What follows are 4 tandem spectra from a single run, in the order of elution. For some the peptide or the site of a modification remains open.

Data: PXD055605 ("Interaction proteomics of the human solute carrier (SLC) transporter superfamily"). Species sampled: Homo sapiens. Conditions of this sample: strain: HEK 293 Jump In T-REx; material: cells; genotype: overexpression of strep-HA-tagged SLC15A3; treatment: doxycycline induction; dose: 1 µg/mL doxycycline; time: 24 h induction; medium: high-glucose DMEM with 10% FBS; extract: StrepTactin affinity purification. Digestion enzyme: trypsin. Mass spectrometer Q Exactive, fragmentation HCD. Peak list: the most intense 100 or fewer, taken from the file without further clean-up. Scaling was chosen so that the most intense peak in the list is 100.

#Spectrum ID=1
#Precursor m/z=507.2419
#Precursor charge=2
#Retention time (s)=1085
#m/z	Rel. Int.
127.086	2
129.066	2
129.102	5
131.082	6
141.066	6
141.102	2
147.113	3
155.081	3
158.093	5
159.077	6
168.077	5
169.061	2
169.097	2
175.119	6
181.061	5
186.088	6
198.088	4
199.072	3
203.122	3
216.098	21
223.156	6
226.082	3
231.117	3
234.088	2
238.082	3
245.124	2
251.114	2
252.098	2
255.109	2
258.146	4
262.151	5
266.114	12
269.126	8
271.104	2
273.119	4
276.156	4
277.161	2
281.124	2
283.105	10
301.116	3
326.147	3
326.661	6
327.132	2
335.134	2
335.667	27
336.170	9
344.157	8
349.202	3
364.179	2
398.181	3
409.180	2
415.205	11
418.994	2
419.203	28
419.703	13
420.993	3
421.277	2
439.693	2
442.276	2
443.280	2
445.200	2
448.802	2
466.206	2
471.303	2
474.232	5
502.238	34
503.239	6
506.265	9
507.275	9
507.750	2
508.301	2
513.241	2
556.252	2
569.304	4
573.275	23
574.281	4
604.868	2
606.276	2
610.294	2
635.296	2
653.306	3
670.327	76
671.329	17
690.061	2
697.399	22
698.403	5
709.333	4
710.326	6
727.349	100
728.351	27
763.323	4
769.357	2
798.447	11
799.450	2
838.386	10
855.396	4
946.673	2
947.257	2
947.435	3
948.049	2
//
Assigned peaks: 175.119 is y1, 262.151 is y2, 415.205 is y3, 502.238 is y4, 573.275 is y5, 670.327 is y6, 335.667 is y6²⁺, 727.349 is y7, 364.179 is y7²⁺, 159.077 is b2, 344.157 is b4, 158.093 is y1-NH3, 245.124 is y2-NH3, 398.181 is y3-NH3, 556.252 is y5-NH3, 653.306 is y6-NH3, 326.661 is y6-H2O²⁺, 709.333 is y7-H2O, 710.326 is y7-NH3, 838.386 is y8-NH3, 419.203 is y8-H2O²⁺, 141.066 is b2-H2O, 269.126 is b3-H2O, 326.147 is b4-H2O, 327.132 is b4-NH3, 131.082 is a2, 127.086 is GP-CO internal, 141.102 is PA-CO internal, 155.081 is GP internal, 169.097 is PA internal, 186.088 is QG internal, 198.088 is SQ-H2O internal, 216.098 is SQ internal, 255.109 is SQG-H2O internal, 273.119 is SQG internal, 409.180 is PASH(ox) internal, 336.170 is y6²⁺ 13C, 419.703 is y8-H2O²⁺ 13C, 503.239 is y4 13C, 574.281 is y5 13C, 671.329 is y6 13C, 728.351 is y7 13C
Proposed sequence: ASQGPASH(ox)SR (probable)
Intensity explained: 70%
Protein: Solute carrier family 15 member 3 (SLC15A3, Q8IY34)

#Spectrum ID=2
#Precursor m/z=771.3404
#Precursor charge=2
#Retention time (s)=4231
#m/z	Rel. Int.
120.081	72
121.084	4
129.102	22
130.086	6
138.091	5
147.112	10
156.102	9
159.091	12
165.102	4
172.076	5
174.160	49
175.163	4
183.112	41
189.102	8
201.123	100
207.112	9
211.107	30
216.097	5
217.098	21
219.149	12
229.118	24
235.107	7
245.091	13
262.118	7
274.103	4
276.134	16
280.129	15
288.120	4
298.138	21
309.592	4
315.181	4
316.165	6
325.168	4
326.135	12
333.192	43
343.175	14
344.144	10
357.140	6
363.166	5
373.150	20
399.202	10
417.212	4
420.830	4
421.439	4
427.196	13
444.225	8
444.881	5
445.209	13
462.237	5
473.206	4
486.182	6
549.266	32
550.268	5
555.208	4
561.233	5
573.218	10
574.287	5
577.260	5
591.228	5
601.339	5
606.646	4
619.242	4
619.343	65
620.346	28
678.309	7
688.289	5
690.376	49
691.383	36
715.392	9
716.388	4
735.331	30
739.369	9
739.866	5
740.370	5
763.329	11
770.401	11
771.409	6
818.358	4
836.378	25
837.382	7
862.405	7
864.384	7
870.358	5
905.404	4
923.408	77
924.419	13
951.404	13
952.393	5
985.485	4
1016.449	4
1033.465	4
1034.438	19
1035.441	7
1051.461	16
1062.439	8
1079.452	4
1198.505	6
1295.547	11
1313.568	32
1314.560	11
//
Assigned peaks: 147.112 is y1, 333.192 is y2, 462.237 is y3, 549.266 is y4, 678.309 is y5, 735.331 is y6, 836.378 is y7, 923.408 is y8, 1051.461 is y9, 1313.568 is y11, 229.118 is b2, 344.144 is b3, 129.102 is y1-H2O, 130.086 is y1-NH3, 315.181 is y2-H2O, 316.165 is y2-NH3, 444.225 is y3-H2O, 445.209 is y3-NH3, 818.358 is y7-H2O, 905.404 is y8-H2O, 1033.465 is y9-H2O, 1034.438 is y9-NH3, 1295.547 is y11-H2O, 211.107 is b2-H2O, 326.135 is b3-H2O, 473.206 is b4-H2O, 688.289 is b6-H2O, 1062.439 is b10-H2O, 201.123 is a2, 216.097 is QS internal, 274.103 is GES internal, 276.134 is FQ internal, 288.120 is TGE internal, 363.166 is FQS internal, 120.081 is imm F, 159.091 is imm W, 121.084 is imm F 13C, 550.268 is y4 13C, 837.382 is y7 13C, 924.419 is y8 13C, 1035.441 is y9-NH3 13C, 1314.560 is y11 13C
Proposed sequence: EVS(fo)FQSTGESEWK (probable)
Intensity explained: 53%
Protein: Complement component 1 Q subcomponent-binding protein, mitochondrial (C1QBP, Q07021)

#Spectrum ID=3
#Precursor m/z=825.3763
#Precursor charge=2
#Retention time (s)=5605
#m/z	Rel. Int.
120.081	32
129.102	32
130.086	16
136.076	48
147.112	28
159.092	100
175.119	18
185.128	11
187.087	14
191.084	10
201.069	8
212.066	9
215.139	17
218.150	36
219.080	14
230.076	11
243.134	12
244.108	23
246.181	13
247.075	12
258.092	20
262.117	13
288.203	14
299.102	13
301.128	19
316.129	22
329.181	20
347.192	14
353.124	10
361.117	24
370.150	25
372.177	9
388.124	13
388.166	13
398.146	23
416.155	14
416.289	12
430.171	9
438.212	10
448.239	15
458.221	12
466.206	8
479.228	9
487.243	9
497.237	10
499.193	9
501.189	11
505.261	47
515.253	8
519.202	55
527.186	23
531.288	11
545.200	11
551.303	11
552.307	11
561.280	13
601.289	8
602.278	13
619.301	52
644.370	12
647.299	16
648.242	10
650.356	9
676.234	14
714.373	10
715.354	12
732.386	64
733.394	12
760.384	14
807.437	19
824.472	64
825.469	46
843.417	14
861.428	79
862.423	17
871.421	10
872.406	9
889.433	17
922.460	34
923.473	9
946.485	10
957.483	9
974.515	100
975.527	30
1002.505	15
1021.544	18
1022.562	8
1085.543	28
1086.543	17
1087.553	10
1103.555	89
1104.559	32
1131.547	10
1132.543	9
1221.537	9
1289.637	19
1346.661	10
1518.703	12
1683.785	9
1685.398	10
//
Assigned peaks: 147.112 is y1, 218.150 is y2, 347.192 is y3, 448.239 is y4, 505.261 is y5, 619.301 is y6, 732.386 is y7, 861.428 is y8, 974.515 is y9, 1103.555 is y10, 1289.637 is y11, 1346.661 is y12, 1518.703 is y14, 247.075 is b2, 361.117 is b4, 676.234 is b6, 129.102 is y1-H2O, 130.086 is y1-NH3, 329.181 is y3-H2O, 601.289 is y6-H2O, 602.278 is y6-NH3, 714.373 is y7-H2O, 715.354 is y7-NH3, 843.417 is y8-H2O, 957.483 is y9-NH3, 1085.543 is y10-H2O, 219.080 is a2, 648.242 is a6, 212.066 is S(fo)GG-H2O internal, 215.139 is EL-CO internal, 230.076 is S(fo)GG internal, 243.134 is EL internal, 244.108 is GW internal, 301.128 is GGW internal, 316.129 is WE internal, 372.177 is ELE internal, 416.155 is S(fo)GGW internal, 430.171 is GGWE internal, 159.092 is imm W, 733.394 is y7 13C, 1086.543 is y10-H2O 13C, 1087.553 is y10-H2O 13C2, 1104.559 is y10 13C
Proposed sequence: MS(fo)GGWELELNGTEAK (possible); or (fo)-MSGGWELELNGTEAK (unlikely)
Too few site-determining ions to place the modification firmly.

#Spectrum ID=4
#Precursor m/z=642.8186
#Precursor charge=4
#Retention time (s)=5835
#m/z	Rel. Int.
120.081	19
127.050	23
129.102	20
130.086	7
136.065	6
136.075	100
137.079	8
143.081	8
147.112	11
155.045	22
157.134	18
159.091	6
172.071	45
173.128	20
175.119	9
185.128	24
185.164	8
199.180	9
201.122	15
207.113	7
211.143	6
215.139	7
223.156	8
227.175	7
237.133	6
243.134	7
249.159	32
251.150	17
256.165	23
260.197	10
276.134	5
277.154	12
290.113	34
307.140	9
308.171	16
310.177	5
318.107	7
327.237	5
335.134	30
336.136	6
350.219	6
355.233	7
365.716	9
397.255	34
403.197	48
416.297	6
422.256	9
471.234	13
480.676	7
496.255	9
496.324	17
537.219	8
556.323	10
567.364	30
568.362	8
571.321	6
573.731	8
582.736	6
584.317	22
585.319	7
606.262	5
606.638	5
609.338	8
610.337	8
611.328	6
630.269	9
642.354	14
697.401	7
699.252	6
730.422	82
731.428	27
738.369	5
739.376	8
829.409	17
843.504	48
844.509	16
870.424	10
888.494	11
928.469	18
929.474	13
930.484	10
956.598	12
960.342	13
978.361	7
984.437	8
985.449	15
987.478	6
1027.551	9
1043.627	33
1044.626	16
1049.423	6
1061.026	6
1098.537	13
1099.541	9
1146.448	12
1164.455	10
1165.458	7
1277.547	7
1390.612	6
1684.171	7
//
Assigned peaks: 147.112 is y1, 260.197 is y2, 397.255 is y3, 496.324 is y4, 567.364 is y5, 730.422 is y6, 365.716 is y6²⁺, 843.504 is y7, 422.256 is y7²⁺, 956.598 is y8, 1043.627 is y9, 172.071 is b2, 335.134 is b3, 129.102 is y1-H2O, 130.086 is y1-NH3, 987.478 is y17-NH3²⁺, 155.045 is b2-NH3, 318.107 is b3-NH3, 307.140 is a3, 308.171 is AVH internal, 350.219 is VHL internal, 471.234 is YAVH internal, 136.075 is imm Y, 137.079 is imm Y 13C, 336.136 is b3 13C, 568.362 is y5 13C, 731.428 is y6 13C, 844.509 is y7 13C, 1044.626 is y9 13C
Proposed sequence: GNYIESNRDDC(cam)TVSLIYAVHLK with an M+1 precursor (probable); or GNYIESN(deam)RDDC(cam)TVSLIYAVHLK (unlikely)
The extra dalton could be deamidation or an isotope peak.
Intensity explained: 46%
Protein: Endosome/lysosome-associated apoptosis and autophagy regulator family member 2 (ELAPOR2, A8MWY0)